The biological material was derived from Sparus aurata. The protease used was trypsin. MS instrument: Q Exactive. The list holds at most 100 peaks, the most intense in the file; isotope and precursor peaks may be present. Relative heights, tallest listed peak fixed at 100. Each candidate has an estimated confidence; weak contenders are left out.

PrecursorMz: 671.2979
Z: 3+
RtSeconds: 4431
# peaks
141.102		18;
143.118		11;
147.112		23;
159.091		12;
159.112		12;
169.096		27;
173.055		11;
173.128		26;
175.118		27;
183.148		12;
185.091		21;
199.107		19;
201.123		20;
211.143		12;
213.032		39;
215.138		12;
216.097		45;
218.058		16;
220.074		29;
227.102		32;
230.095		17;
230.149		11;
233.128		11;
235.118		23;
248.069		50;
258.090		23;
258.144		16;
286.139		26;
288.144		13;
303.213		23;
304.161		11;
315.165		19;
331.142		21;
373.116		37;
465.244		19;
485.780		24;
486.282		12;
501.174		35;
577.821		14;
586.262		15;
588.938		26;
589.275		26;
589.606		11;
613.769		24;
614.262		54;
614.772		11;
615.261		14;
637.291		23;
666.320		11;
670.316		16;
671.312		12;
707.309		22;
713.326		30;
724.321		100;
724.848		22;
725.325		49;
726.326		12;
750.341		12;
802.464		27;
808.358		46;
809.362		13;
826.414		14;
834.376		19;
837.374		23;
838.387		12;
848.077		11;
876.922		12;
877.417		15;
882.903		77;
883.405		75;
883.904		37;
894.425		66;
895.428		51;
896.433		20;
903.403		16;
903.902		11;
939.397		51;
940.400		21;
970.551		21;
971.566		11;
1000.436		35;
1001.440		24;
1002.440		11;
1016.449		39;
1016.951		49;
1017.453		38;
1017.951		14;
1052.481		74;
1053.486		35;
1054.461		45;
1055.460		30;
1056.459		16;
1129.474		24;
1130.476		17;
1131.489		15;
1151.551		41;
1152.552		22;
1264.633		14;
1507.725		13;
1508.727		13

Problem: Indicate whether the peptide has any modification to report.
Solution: Reportable modification: yes; carbamidomethylation on C2, carbamidomethylation on C4 and carbamidomethylation on C12.

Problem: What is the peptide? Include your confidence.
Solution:
  SC[Carbamidomethyl]PC[Carbamidomethyl]DQLVLMTC[Carbamidomethyl]EDRK 99%

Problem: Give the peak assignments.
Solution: 147.112 y1 +K, 303.213 y2 +R, 707.309 y5 +C[Carbamidomethyl]ED, 808.358 y6 +T, 939.397 y7 +M, 1052.481 y8 +L, 1151.551 y9 +V, 1264.633 y10 +L, 1507.725 y12 +DQ, 834.376 y13^2+ +C[Carbamidomethyl], 882.903 y14^2+ +P, 588.938 y14^3+, 248.069 b2 +SC[Carbamidomethyl], 220.074 a2, 373.116 internal PC[Carbamidomethyl]D, 501.174 internal PC[Carbamidomethyl]DQ, 614.262 internal PC[Carbamidomethyl]DQL, 713.326 internal PC[Carbamidomethyl]DQLV, 589.275 y14^3+ isotope, 589.606 y14^3+ 2nd isotope, 615.261 internal PC[Carbamidomethyl]DQL isotope, 809.362 y6 isotope, 883.405 y14^2+ isotope, 883.904 y14^2+ 2nd isotope, 940.400 y7 isotope, 1053.486 y8 isotope, 1152.552 y9 isotope, 1508.727 y12 isotope